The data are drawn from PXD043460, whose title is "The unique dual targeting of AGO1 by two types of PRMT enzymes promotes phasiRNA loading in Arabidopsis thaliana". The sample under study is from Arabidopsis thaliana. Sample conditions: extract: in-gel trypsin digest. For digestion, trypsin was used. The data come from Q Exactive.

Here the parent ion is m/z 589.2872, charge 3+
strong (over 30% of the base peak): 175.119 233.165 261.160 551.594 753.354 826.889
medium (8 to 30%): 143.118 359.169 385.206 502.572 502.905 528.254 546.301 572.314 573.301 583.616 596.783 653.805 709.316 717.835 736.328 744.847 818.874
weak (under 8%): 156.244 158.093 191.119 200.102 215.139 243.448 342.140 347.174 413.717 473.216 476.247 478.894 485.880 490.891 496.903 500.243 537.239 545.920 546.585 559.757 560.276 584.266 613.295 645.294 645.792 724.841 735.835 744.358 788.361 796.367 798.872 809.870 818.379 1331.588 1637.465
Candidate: LFAQNHND[+57.0215]RHSVDR - toss-up, 50% / LFAQNHNDRH[+57.0215]SVDR - long shot, 15%
The site of the modification is ambiguous.
Interpreted peaks under the best match: 175.119 -> y1; 476.247 -> y4; 385.206 -> y6²⁺; 528.254 -> y8²⁺; 596.783 -> y9²⁺; 653.805 -> y10²⁺; 717.835 -> y11²⁺; 478.894 -> y11³⁺; 753.354 -> y12²⁺; 502.572 -> y12³⁺; 826.889 -> y13²⁺; 551.594 -> y13³⁺; 261.160 -> b2; 796.367 -> b13²⁺; 158.093 -> y1-NH3; 645.294 -> y10-NH3²⁺; 709.316 -> y11-NH3²⁺; 744.847 -> y12-NH3²⁺; 818.379 -> y13-NH3²⁺; 347.174 -> b6-H2O²⁺; 233.165 -> a2; 583.616 -> precursor-NH3³⁺; 200.102 -> AQ internal; 502.905 -> y12³⁺ M+1; 645.792 -> y10-NH3²⁺ M+1; 818.874 -> y13-NH3²⁺ M+1